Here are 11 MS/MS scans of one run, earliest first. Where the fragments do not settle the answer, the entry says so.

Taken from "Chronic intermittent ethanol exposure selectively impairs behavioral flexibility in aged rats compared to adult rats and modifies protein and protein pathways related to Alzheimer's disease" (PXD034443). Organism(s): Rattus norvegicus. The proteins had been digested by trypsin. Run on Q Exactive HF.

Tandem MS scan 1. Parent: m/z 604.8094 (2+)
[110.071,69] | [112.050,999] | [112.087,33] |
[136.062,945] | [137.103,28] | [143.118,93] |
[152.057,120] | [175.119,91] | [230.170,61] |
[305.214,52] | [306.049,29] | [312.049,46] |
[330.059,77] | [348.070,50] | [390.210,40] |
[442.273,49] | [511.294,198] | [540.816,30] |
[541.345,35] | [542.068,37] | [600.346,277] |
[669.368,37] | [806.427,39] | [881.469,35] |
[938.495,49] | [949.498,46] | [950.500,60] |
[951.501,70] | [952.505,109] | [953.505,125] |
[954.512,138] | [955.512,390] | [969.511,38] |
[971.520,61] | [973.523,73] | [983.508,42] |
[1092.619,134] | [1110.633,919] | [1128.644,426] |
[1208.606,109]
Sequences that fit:
1. (+304.21)-HS(+79.97)PLSQR | highly likely
Formula: C42[13C]7H83N14[15N]2O17P
Matched intensity: 15%
Labelled peaks: [(600.346, "y5"), (511.294, "b2-98"), (1208.606, "precursor"), (175.119, "y1"), (110.071, "H immonium"), (305.214, "intact tag"), (442.273, "b1"), (390.210, "y3"), (669.368, "y6-98"), (112.087, "R-17 immonium")]

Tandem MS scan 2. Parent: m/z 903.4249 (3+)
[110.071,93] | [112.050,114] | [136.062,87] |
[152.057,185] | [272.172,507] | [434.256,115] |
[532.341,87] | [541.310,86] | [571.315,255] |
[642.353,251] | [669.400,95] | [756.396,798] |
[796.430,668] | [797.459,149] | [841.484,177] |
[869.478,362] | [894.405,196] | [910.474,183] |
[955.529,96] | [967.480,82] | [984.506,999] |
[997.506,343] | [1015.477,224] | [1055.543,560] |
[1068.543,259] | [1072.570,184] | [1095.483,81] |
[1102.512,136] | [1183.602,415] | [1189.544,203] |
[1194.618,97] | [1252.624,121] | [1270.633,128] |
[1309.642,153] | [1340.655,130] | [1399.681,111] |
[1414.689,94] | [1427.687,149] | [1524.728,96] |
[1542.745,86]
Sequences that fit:
1. (+304.21)-EHANIDAQSGSQASNPSATVS(+79.97)PR | highly likely
Formula: C101[13C]7H176N33[15N]2O44P
Matched intensity: 81%
Labelled peaks: [(984.506, "b6"), (756.396, "b4"), (796.430, "y8-98"), (1055.543, "b7"), (272.172, "y2"), (1183.602, "b8"), (869.478, "b5"), (997.506, "y10-98"), (1068.543, "y11-98"), (571.315, "b2"), (642.353, "b3"), (894.405, "y8"), (910.474, "y9-98"), (841.484, "a5"), (1309.642, "b10-18"), (1427.687, "y15-98"), (1340.655, "y14-98"), (1270.633, "b9"), (1252.624, "b9-18"), (434.256, "b1"), (1524.728, "b12-18"), (1414.689, "b11"), (110.071, "H immonium"), (541.310, "y5-98"), (1542.745, "b12"), (967.480, "b6-17"), (1095.483, "y10")]

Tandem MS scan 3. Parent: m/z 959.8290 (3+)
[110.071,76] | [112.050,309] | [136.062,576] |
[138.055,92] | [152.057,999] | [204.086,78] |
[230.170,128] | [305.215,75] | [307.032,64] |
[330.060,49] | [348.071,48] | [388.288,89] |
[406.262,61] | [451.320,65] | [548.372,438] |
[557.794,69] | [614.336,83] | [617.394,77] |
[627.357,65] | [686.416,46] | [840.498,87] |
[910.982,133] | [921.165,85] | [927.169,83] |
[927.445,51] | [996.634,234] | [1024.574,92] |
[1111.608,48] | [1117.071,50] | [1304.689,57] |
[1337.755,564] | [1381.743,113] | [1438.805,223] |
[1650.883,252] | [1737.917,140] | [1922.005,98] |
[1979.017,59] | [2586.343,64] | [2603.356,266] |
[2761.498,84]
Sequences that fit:
1. (+304.21)-TASK(+304.21)PEDTPDSPSGPSS(+79.97)PK(+304.21) | highly likely
2. (+304.21)-TASK(+304.21)PEDTPDSPSGPS(+79.97)SPK(+304.21) | less likely
Formula: C102[13C]21H201N24[15N]6O45P
Matched intensity: 38%
Labelled peaks for the first candidate: [(1337.755, "b7"), (548.372, "y2"), (1650.883, "b10"), (996.634, "b4"), (1438.805, "b8"), (1737.917, "b11"), (1922.005, "b13"), (927.169, "precursor-98^3+"), (617.394, "y3-98"), (305.215, "intact tag"), (451.320, "y1"), (406.262, "b1"), (1979.017, "b14")]

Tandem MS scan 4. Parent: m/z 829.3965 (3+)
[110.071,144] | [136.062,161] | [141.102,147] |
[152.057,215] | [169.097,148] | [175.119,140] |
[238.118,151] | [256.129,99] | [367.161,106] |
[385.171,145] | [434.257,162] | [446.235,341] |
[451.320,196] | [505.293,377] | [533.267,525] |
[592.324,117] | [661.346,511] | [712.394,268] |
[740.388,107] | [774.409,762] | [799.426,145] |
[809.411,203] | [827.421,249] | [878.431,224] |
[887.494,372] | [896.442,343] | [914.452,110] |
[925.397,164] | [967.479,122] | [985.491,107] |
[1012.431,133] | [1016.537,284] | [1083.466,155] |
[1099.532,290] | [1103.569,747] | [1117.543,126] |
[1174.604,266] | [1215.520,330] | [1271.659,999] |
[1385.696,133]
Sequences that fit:
1. (+304.21)-EASS(+79.97)PSSANPASEILQSPSSR | almost certain
Formula: C93[13C]7H166N27[15N]2O42P
Matched intensity: 71%
Labelled peaks: [(1271.659, "y12"), (774.409, "y7"), (1103.569, "y10"), (533.267, "y5"), (661.346, "b4-98"), (505.293, "b2"), (887.494, "y8"), (446.235, "y4"), (1215.520, "b9"), (1016.537, "y9"), (1174.604, "y11"), (925.397, "b6-18"), (434.257, "b1"), (1083.466, "b8-18"), (238.118, "int PAS-18"), (169.097, "int PA"), (141.102, "int PA-28"), (385.171, "int PASE"), (175.119, "y1"), (1385.696, "y13"), (1012.431, "b7-18"), (1117.543, "b9-98"), (592.324, "b3"), (256.129, "int PAS")]

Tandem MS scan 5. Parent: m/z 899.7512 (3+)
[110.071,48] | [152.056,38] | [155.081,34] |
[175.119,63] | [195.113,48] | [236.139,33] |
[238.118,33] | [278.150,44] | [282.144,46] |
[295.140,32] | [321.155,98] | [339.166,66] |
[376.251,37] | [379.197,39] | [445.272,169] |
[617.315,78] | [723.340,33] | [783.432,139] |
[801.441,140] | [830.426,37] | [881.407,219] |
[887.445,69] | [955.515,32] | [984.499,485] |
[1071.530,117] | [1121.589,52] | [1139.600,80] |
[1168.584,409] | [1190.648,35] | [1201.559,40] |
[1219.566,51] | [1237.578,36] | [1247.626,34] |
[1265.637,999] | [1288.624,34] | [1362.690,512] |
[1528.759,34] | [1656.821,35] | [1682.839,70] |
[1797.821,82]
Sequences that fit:
1. (+304.21)-AS(+79.97)PTGTPGTT(+79.97)PPPSPGGGVGGAAWR | more likely than not
2. (+304.21)-AS(+79.97)PTGTPGT(+79.97)TPPPSPGGGVGGAAWR | less likely
Labelled peaks for the first candidate: [(1265.637, "y14"), (1362.690, "y15"), (984.499, "y11"), (1168.584, "y13"), (881.407, "b6-18"), (445.272, "b2-98"), (801.441, "b6-98"), (1071.530, "y12"), (617.315, "y6"), (887.445, "y10"), (339.166, "int PSPG"), (175.119, "y1"), (195.113, "int PP"), (282.144, "int PPS"), (379.197, "int PPPS"), (376.251, "b1"), (830.426, "y9"), (1237.578, "b10-98"), (155.081, "int PG"), (1247.626, "y14-18"), (723.340, "b4-18"), (955.515, "b8-98")]

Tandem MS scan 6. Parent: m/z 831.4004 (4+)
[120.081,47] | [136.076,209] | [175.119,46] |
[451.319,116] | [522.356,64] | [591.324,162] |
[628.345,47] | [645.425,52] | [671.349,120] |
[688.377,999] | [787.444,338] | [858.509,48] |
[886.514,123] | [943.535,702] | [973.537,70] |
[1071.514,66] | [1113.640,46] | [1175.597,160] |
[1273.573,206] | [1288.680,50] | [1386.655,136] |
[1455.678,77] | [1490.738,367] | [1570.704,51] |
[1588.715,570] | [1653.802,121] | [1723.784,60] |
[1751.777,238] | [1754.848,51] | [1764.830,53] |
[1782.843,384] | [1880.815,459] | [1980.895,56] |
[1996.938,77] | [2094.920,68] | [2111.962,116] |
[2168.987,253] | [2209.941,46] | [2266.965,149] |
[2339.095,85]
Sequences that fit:
1. (+304.21)-SQRIS(+79.97)DSDISDYEVDDGIGVVPPVGYR | about even
2. (+304.21)-S(+79.97)QRISDSDISDYEVDDGIGVVPPVGYR | about even
Labelled peaks for the first candidate: [(688.377, "y6"), (943.535, "y9"), (1588.715, "b11"), (1880.815, "b13"), (1782.843, "b13-98"), (1490.738, "b11-98"), (787.444, "y7"), (2168.987, "b17-98"), (1751.777, "b12"), (136.076, "Y immonium"), (1273.573, "b8"), (591.324, "y5"), (1175.597, "b8-98"), (2266.965, "b17"), (1386.655, "b9"), (886.514, "y8"), (1653.802, "b12-98"), (671.349, "y6-17"), (2111.962, "b16-98"), (2339.095, "b19-98"), (1455.678, "b10-18"), (1996.938, "b15-98"), (973.537, "b6-98"), (2094.920, "b15"), (1071.514, "b6"), (1723.784, "a12"), (1570.704, "b11-18"), (1288.680, "b9-98"), (858.509, "b5-98"), (2209.941, "b16"), (175.119, "y1"), (1113.640, "y11")]

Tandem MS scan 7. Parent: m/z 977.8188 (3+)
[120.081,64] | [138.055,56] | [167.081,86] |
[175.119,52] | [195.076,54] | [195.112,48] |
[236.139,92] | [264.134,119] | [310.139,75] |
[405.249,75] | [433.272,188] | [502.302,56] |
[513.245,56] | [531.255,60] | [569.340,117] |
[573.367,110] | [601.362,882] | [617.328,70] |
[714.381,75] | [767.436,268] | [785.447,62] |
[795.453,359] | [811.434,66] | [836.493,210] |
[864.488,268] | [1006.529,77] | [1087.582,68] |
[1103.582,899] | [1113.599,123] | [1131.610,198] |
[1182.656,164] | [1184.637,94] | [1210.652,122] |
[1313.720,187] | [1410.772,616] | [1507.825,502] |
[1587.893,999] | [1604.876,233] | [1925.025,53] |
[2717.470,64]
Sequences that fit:
1. (+304.21)-GAPAPS(+79.97)PPTS(+79.97)PPPPLPPDPQPSPLR | about even
2. (+304.21)-GAPAPSPPT(+79.97)S(+79.97)PPPPLPPDPQPSPLR | less likely
Labelled peaks for the first candidate: [(1103.582, "y10"), (601.362, "b4"), (1410.772, "y13"), (1507.825, "y14"), (864.488, "b7-98"), (767.436, "b6-98"), (1604.876, "y15"), (433.272, "b2"), (1313.720, "y12"), (569.340, "y5"), (573.367, "a4"), (1006.529, "y9"), (310.139, "int PPD"), (405.249, "int PPPL"), (617.328, "int PPLPPD"), (502.302, "int PPPPL"), (175.119, "y1"), (195.112, "int PP")]

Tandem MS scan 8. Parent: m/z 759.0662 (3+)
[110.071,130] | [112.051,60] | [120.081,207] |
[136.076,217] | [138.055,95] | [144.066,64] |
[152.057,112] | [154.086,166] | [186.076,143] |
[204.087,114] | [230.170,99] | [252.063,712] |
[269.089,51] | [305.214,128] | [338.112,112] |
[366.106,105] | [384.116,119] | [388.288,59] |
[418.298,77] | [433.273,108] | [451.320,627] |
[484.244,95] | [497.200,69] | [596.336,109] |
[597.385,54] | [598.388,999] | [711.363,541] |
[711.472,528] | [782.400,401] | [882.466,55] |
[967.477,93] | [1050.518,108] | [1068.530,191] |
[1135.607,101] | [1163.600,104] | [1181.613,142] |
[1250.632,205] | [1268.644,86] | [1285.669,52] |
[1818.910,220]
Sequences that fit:
1. (+304.21)-IMFVDPSLTVRADIT(+79.97)GR | more likely than not
Labelled peaks: [(120.081, "F immonium"), (1250.632, "y11-18"), (1068.530, "y9"), (1181.613, "y10"), (305.214, "intact tag"), (1050.518, "y9-18"), (1163.600, "y10-18"), (484.244, "y8^2+"), (967.477, "y8"), (1268.644, "y11"), (418.298, "b1")]

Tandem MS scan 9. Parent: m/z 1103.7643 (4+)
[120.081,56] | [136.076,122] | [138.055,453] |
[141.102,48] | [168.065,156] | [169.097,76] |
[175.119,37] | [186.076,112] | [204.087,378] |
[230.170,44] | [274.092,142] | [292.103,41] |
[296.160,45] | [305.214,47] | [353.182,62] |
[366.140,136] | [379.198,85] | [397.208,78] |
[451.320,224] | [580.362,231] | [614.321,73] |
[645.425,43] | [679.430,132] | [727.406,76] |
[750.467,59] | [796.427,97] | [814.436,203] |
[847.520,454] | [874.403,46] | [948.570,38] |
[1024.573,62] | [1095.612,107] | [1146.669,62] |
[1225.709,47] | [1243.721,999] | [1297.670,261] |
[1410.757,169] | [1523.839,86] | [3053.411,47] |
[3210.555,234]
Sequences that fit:
1. (+304.21)-GHDLSPLASDILTNTS(+79.97)GS(+79.97)MDEGDDYLPPTTPAVEK(+304.21) | less likely
2. (+304.21)-GHDLSPLASDILT(+79.97)NTS(+79.97)GSMDEGDDYLPPTTPAVEK(+304.21) | less likely
3. (+304.21)-GHDLSPLASDILT(+79.97)NTSGS(+79.97)MDEGDDYLPPTTPAVEK(+304.21) | less likely
4. (+304.21)-GHDLSPLASDILTNTS(+79.97)GSMDEGDDY(+79.97)LPPTTPAVEK(+304.21) | less likely
Labelled peaks for the first candidate: [(1243.721, "y9"), (847.520, "y5"), (1297.670, "b10"), (580.362, "y2"), (451.320, "y1"), (814.436, "b5"), (1410.757, "b11"), (679.430, "y3"), (136.076, "Y immonium"), (1095.612, "b8"), (796.427, "b5-18"), (1523.839, "b12"), (397.208, "int PPTT"), (169.097, "int PA"), (727.406, "b4"), (614.321, "b3"), (1146.669, "y8"), (1024.573, "b7"), (750.467, "y4"), (141.102, "int PA-28"), (305.214, "intact tag"), (1225.709, "y9-18"), (296.160, "int PPT"), (948.570, "y6")]

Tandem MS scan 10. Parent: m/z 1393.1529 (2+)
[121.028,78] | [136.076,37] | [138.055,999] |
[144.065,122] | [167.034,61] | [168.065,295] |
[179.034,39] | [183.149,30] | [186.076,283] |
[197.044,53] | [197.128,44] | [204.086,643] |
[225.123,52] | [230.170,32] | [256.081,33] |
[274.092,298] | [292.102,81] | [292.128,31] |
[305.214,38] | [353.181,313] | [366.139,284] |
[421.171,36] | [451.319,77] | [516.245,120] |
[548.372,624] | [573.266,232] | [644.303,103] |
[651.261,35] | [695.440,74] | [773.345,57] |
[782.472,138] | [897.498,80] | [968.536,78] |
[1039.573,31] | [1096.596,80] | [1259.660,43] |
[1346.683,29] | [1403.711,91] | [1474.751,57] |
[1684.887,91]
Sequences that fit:
1. (+42.01)-S(+79.97)LQYGAEETPLAGSYGAADSFPK(+304.21) | almost certain
Formula: C115[13C]7H183N26[15N]2O44P
Matched intensity: 42%
Labelled peaks: [(548.372, "y2"), (353.181, "b3-98"), (573.266, "b5-98"), (782.472, "y4"), (516.245, "b4-98"), (644.303, "b6-98"), (1684.887, "y14"), (1403.711, "y11"), (897.498, "y5"), (1096.596, "y8"), (968.536, "y6"), (451.319, "y1"), (695.440, "y3"), (773.345, "b7-98"), (1474.751, "y12"), (225.123, "b2-98"), (1259.660, "y9"), (305.214, "intact tag"), (136.076, "Y immonium"), (421.171, "int YGAE"), (1039.573, "y7"), (292.128, "int QY"), (1346.683, "y10")]

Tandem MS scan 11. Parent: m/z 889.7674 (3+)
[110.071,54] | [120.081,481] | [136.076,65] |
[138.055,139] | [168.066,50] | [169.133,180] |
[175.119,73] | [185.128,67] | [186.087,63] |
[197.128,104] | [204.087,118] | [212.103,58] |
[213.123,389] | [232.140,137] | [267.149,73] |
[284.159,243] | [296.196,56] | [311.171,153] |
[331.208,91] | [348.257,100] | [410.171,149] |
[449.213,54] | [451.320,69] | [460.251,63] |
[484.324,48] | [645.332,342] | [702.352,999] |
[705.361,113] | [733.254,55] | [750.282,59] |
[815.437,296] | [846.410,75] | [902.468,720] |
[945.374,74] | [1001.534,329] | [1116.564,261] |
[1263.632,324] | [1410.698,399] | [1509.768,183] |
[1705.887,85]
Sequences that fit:
1. (+42.01)-AVANSS(+79.97)PVNPVVFFDVSIGGQEVGR | more likely than not
2. (+42.01)-AVANS(+79.97)SPVNPVVFFDVSIGGQEVGR | less likely
Labelled peaks for the first candidate: [(702.352, "y7"), (902.468, "y9"), (120.081, "F immonium"), (1410.698, "y13"), (213.123, "b2"), (645.332, "y6"), (1001.534, "y10"), (1263.632, "y12"), (815.437, "y8"), (1116.564, "y11"), (284.159, "b3"), (1509.768, "y14"), (169.133, "int PV-28"), (311.171, "int PVN"), (410.171, "int FFD"), (232.140, "y2"), (705.361, "int PVVFFD"), (197.128, "int PV"), (331.208, "y3"), (1705.887, "y16"), (945.374, "b9-17"), (175.119, "y1"), (185.128, "a2"), (186.087, "int AN"), (460.251, "y4"), (212.103, "int NP"), (296.196, "int PVV")]